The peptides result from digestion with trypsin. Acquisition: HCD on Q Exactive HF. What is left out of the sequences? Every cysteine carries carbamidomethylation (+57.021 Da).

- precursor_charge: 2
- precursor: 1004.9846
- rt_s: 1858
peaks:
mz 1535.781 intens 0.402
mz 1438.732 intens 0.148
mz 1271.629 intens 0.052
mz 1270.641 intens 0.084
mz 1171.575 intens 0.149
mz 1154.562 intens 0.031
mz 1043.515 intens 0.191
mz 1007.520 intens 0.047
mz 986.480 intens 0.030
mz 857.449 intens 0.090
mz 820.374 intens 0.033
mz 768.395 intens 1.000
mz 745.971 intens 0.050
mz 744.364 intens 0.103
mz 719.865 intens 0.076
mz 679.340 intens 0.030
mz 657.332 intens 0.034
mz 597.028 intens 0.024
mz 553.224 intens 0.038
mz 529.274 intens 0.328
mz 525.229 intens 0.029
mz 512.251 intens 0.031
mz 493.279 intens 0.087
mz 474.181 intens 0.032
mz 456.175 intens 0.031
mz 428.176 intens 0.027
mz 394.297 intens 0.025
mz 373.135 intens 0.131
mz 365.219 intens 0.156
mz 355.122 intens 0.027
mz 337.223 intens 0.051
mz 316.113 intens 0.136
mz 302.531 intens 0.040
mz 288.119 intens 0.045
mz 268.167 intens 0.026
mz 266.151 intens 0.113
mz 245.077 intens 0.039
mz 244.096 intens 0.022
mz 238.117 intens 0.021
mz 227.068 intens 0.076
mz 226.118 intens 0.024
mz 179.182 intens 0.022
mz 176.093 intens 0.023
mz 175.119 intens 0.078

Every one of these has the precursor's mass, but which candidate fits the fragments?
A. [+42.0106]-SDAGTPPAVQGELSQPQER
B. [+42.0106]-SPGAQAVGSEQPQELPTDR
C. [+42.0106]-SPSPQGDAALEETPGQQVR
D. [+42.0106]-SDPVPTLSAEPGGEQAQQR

A: [+42.0106]-SDAGTPPAVQGELSQPQER. Number of matched b and y ions: 16 for A, 1 for B, 2 for C and 2 for D.

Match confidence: 0.99
Peak annotations: y1 (175.119) | y4 (529.274) | y5 (657.332) | y6 (744.364) | y7 (857.449) | y9 (1043.515) | y10 (1171.575) | y11 (1270.641) | y13 (1438.732) | y13^2 (719.865) | y14 (1535.781) | y14^2 (768.395) | b2 (245.077) | b3 (316.113) | b4 (373.135) | b5 (474.181) | y4-NH3 (512.251) | b2-H2O (227.068) | b4-H2O (355.122) | b5-H2O (456.175) | b6-H2O (553.224) | a3 (288.119) | QP internal (226.118) | PPA internal (266.151) | PAV internal (268.167) | PPAV internal (365.219) | PPAVQ internal (493.279)